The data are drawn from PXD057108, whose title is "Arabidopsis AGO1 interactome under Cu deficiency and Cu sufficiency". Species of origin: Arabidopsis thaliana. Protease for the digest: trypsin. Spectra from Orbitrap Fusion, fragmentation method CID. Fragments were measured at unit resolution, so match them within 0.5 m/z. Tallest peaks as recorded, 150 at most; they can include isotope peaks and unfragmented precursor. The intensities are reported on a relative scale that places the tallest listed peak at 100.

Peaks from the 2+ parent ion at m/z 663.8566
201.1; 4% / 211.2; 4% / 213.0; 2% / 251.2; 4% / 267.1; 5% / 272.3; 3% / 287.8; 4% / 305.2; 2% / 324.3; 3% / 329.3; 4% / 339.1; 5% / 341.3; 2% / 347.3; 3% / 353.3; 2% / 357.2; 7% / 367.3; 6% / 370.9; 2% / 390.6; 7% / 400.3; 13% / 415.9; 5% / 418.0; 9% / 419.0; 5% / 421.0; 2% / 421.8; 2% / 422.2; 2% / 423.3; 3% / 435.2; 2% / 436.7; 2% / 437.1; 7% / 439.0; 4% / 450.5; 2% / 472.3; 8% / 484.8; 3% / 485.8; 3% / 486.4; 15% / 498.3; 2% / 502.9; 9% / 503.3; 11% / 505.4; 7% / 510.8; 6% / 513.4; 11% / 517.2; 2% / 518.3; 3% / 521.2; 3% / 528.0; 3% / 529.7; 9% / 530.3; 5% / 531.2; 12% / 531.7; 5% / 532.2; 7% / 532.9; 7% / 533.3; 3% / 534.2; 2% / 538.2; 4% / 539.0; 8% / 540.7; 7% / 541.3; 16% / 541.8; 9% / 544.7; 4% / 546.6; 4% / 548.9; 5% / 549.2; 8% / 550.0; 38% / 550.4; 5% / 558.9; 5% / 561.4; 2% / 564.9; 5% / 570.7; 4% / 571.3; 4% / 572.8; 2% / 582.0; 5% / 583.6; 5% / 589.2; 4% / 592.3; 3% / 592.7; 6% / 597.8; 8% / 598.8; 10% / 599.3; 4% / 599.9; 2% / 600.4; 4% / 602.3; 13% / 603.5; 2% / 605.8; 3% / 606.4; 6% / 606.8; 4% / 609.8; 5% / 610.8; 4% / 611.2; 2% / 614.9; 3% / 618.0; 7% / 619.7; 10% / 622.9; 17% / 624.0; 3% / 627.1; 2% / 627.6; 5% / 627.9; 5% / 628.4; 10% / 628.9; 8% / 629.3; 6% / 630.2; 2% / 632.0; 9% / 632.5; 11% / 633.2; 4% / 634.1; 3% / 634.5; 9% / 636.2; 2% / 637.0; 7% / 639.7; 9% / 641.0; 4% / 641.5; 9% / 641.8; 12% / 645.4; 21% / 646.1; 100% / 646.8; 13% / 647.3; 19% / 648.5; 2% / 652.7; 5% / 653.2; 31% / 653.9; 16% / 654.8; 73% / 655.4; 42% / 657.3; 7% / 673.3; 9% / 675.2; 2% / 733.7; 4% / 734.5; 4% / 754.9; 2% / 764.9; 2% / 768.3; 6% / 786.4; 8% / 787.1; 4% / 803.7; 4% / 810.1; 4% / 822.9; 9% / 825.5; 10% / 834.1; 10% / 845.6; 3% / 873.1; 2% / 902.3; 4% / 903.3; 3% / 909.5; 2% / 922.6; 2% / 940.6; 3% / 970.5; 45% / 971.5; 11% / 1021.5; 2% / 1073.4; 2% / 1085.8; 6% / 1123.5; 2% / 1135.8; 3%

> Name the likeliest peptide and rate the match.
EVQPSLGSEKPR, 0.99

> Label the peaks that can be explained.
654.8 is precursor-H2O++ | 970.5 is y9 | 550.0 is y10++ | 541.3 is b5 | 400.3 is y3 | 513.4 is a5 | 971.5 is y9 13C | 673.3 is y6 | 786.4 is y7 | 357.2 is b3 | 211.2 is b2-H2O | 201.1 is a2 | 329.3 is a3 | 272.3 is y2